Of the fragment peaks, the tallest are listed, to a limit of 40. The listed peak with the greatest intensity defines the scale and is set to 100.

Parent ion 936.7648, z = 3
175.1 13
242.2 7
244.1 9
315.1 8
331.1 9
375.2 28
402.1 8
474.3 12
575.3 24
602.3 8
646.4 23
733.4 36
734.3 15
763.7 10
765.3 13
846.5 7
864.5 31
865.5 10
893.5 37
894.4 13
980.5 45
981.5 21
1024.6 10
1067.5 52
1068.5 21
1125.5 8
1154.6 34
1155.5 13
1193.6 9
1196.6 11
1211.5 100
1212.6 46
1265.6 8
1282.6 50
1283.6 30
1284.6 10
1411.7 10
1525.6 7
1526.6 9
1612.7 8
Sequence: LKDSGTYVC(cam)TASNEAGSSSC(cam)SATVTVR (prob. 99%)
Elemental formula: C112H186N34O46S2
Calculated mass: 2807.2702 Da
Bonds covered: 21 of 26
Taxon: Homo sapiens
Neutral mass: 2807.273 Da
Order not shown by the fragments: L1-K2, D3-T6, T25-V26
Fragment matches:
175.1 13 y1
242.2 7 b2
244.1 9 unassigned
315.1 8 unassigned
331.1 9 unassigned
375.2 28 y3
402.1 8 unassigned
474.3 12 y4
575.3 24 y5
602.3 8 b6
646.4 23 y6
733.4 36 y7
734.3 15 y7 isotope
763.7 10 b14++ or y15++
765.3 13 b7
846.5 7 b8-H2O
864.5 31 b8
865.5 10 b8 isotope
893.5 37 y8
894.4 13 y8 isotope
980.5 45 y9
981.5 21 y9 isotope
1024.6 10 b9
1067.5 52 y10
1068.5 21 y10 isotope
1125.5 8 b10
1154.6 34 y11
1155.5 13 y11 isotope
1193.6 9 y12-H2O
1196.6 11 b11
1211.5 100 y12
1212.6 46 y12 isotope
1265.6 8 b12-H2O or y13-NH3
1282.6 50 y13
1283.6 30 unassigned
1284.6 10 unassigned
1411.7 10 y14
1525.6 7 y15
1526.6 9 b14
1612.7 8 y16

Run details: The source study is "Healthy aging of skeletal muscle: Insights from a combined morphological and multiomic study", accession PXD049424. The sample was taken from Homo sapiens. Digest: trypsin. The measurements used Orbitrap Fusion Lumos as the mass spectrometer and HCD for fragmentation. Expect fragment mass errors of up to 0.5 m/z.